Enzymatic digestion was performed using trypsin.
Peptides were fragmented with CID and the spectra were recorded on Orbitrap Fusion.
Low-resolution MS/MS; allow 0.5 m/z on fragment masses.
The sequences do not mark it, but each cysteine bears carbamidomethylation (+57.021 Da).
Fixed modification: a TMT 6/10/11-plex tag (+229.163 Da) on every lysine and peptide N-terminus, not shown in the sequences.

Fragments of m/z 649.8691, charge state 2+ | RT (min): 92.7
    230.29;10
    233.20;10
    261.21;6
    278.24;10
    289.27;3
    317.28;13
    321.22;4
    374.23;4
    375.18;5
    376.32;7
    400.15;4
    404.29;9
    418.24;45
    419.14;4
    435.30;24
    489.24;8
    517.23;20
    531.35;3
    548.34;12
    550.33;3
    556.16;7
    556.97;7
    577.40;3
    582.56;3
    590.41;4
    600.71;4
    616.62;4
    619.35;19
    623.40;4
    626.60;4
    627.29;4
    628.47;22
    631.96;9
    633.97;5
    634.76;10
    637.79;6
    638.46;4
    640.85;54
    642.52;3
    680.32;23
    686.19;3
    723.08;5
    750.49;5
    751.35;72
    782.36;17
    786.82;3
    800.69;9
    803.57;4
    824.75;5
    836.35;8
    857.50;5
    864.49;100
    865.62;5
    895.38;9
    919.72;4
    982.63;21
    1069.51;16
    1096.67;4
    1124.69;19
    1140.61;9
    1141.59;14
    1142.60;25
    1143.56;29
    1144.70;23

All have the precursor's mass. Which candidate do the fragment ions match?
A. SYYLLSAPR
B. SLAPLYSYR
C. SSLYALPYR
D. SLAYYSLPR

The answer is C. In terms of matched b and y ions, the counts are 3 for A, 5 for B, 13 for C and 5 for D.

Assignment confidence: confident
Ions assigned: b_6 at 864.49, b_5 at 751.35, prec-H2O^2+ at 640.85, y_3-NH3 at 418.24, y_3 at 435.30, b_4 at 680.32, y_8 at 982.63, b_3 at 517.23, y_5 at 619.35, b_8 at 1124.69, y_6 at 782.36, b_1 at 317.28, y_4 at 548.34, b_2 at 404.29, y_7 at 895.38, a_3 at 489.24, a_2 at 376.32, b_6 13C at 865.62, y_3-NH3 13C at 419.14, y_2-NH3 at 321.22, a_8 at 1096.67, a_1 at 289.27, y_4-NH3 at 531.35